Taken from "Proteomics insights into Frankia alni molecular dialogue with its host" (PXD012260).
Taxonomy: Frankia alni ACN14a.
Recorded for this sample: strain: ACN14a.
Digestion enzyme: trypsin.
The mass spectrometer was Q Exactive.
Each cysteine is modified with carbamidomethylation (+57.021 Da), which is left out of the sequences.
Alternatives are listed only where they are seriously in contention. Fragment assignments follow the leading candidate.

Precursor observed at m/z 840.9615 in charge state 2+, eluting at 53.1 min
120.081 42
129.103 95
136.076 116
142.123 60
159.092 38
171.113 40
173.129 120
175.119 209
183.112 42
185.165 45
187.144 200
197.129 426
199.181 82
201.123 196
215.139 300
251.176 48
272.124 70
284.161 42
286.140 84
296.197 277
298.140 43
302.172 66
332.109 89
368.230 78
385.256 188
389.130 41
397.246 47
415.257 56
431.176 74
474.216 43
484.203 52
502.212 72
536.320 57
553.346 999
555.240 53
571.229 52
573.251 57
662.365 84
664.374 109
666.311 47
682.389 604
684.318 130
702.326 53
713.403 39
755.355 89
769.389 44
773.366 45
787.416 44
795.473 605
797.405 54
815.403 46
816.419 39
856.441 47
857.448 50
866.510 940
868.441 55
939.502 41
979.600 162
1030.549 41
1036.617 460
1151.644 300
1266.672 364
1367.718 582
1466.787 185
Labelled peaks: 171.11 (internal-GL); 173.13 (internal-TV-28); 175.12 (y1); 183.11 (internal-TV-18); 187.14 (a2); 197.13 (b2-18); 201.12 (internal-TV); 215.14 (b2); 284.16 (internal-TVT-18); 286.14 (internal-DGL); 296.20 (b3-18); 298.14 (internal-EPA); 302.17 (internal-TVT); 332.11 (internal-TDD); 368.23 (y3-17); 385.26 (y3); 389.13 (internal-TDDG); 397.25 (b4-18); 415.26 (b4); 431.18 (internal-VTDD); 536.32 (y5-17); 553.35 (y5); 664.37 (y6-18); 682.39 (y6); 684.32 (b7-18); 702.33 (b7); 795.47 (y7); 797.41 (b8-18); 866.51 (y8); 868.44 (b9-18); 979.60 (y9); 1036.62 (y10); 1151.64 (y11); 1266.67 (y12); 1367.72 (y13); 1466.79 (y14)
What it could be:
- ITVTDDGLAIEPAPLR (very high)
Error: -0.6 ppm; Backbone bonds with an ion: 12 of 15; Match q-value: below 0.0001; Protein: 3-phosphoshikimate 1-carboxyvinyltransferase (aroA, Q0RD35); Order taken from the database: I1-T2, P12-A13, P14-L15